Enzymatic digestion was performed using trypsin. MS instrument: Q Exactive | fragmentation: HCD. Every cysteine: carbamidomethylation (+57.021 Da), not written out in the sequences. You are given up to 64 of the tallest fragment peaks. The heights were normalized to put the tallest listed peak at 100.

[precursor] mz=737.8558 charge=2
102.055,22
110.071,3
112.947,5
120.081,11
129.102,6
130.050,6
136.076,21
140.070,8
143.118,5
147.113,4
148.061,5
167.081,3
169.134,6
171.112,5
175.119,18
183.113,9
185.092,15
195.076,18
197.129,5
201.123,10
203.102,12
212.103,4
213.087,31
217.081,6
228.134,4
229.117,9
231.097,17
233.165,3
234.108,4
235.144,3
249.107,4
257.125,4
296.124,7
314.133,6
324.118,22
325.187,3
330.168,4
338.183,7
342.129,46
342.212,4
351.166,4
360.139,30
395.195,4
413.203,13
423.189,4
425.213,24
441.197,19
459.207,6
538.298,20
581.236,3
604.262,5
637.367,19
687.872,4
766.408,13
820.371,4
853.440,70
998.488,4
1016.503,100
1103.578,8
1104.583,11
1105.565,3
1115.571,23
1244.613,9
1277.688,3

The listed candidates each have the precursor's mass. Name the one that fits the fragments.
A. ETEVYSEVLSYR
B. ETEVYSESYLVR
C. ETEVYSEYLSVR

ETEVYSEVLSYR, option A. The b and y ion matches total 13 for A, 10 for B and 10 for C.

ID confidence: 99%
Labelled peaks: y1 175.119 | y2 338.183 | y3 425.213 | y4 538.298 | y5 637.367 | y6 766.408 | y7 853.440 | y8 1016.503 | y9 1115.571 | y10 1244.613 | b2 231.097 | b3 360.139 | b4 459.207 | y8-H2O 998.488 | b2-H2O 213.087 | b3-H2O 342.129 | b4-H2O 441.197 | b5-H2O 604.262 | a1 102.055 | a2 203.102 | LS-H2O internal 183.113 | LS internal 201.123 | SE internal 217.081 | EV internal 229.117 | TEV internal 330.168 | immonium Y 136.076